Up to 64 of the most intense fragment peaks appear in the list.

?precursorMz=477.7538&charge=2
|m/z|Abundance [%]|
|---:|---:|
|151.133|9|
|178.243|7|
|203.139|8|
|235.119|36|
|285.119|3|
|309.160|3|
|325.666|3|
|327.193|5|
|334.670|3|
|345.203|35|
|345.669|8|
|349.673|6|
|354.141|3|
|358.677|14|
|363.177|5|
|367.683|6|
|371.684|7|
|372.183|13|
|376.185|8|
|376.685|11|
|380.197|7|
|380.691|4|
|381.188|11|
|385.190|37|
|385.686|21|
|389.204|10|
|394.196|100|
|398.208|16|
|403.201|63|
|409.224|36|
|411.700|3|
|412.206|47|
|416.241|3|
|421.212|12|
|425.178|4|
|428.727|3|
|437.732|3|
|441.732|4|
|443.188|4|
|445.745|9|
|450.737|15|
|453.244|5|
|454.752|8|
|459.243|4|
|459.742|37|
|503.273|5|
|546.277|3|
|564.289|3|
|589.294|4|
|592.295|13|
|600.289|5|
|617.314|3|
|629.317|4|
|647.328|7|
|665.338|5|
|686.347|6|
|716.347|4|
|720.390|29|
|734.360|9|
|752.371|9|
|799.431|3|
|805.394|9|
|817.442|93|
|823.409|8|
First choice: HPKGGSTSAL, probability 99%
PTMs: none; Chemical formula: C40H67N13O14; Calculated monoisotopic mass: 953.4930 Da; Precursor error: +0.0 ppm; Matched intensity: 42%; Bonds covered: 7 of 9; Protein match: BLOC-3 complex member HPS4 (HPS4, Q9NQG7); Measured neutral mass: 953.493 Da
Fragment assignments: 203.139 = y2, 235.119 = b2, 345.203 = b3-18, 367.683 = b8-18(2+), 376.685 = b8(2+), 409.224 = y9(2+), 412.206 = b9(2+), 459.243 = b5-18, 546.277 = b6-18, 564.289 = b6, 592.295 = y7, 647.328 = b7-18, 665.338 = b7, 720.390 = y8, 734.360 = b8-18, 752.371 = b8, 799.431 = y9-18, 805.394 = b9-18, 817.442 = y9, 823.409 = b9

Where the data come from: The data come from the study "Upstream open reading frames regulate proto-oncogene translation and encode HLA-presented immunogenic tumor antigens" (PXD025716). Taxonomy: Homo sapiens. Sample conditions: material: CD34-enriched hematopoietic progenitor cells from mobilized blood; clinical group: benign (no hematological malignancy); extract: HLA class I peptides (W6/32 immunoaffinity); method: nano-LC-MS/MS, Orbitrap Fusion Lumos, CID, positive. Data were acquired on peptides that had not been treated with a protease. Fragmentation | CID.